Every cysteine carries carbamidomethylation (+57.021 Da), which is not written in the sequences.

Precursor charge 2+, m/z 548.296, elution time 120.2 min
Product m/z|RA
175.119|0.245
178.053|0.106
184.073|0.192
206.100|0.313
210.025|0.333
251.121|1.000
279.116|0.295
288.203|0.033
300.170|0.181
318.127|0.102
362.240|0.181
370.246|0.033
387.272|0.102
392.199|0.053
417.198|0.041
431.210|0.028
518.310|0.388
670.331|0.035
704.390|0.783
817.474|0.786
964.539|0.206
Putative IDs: {"MFLWMVIR": "50%", "MFLWMVLR": "50%"}
Neutral mass: 1094.577 Da
Fragment ions for the leading candidate: 175.119 y1; 251.121 a2; 279.116 b2; 288.203 y2; 300.170 internal-LW; 318.127 internal-WM; 370.246 y3-NH3; 387.272 y3; 392.199 b3; 417.198 internal-WMV; 431.210 internal-LWM; 518.310 y4; 704.390 y5; 817.474 y6; 964.539 y7

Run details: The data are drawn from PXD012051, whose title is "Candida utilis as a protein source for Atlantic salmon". This sample is of Salmo salar origin. Enzyme: trypsin. The instrument was Q Exactive.